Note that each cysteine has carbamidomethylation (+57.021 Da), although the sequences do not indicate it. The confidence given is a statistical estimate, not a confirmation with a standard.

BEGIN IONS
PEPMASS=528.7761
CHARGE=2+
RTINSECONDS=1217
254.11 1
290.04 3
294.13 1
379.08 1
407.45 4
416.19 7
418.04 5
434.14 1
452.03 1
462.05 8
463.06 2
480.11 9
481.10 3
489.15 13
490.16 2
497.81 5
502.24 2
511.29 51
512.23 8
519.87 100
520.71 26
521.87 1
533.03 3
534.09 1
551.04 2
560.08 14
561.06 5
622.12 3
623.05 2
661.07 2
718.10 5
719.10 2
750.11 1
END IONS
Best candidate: QPLGTAAQDR - 0.99
Modifications: none
Chemical formula: C43H73N15O16
Monoisotopic mass: 1055.5360 Da
Error: +1.6 ppm
Cleavages seen: 7 of 9
Precursor neutral mass: 1055.538 Da
Order not fixed by the main ion series: Q1-P2, D9-R10
Ions assigned: 290.04 -> y2 | 416.19 -> y8++ | 418.04 -> y3 | 480.11 -> b5-NH3 | 481.10 -> b5-NH3 iso1 | 489.15 -> y4 | 490.16 -> y4 iso1 | 519.87 -> parent-H2O++ | 560.08 -> y5 | 561.06 -> y5 iso1 | 622.12 -> b7-NH3 | 623.05 -> b7-NH3 iso1 | 661.07 -> y6 | 718.10 -> y7 | 719.10 -> y7 iso1

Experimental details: For digestion, trypsin was used. Dissociation method: CID. Fragment m/z values are accurate only to about 0.5.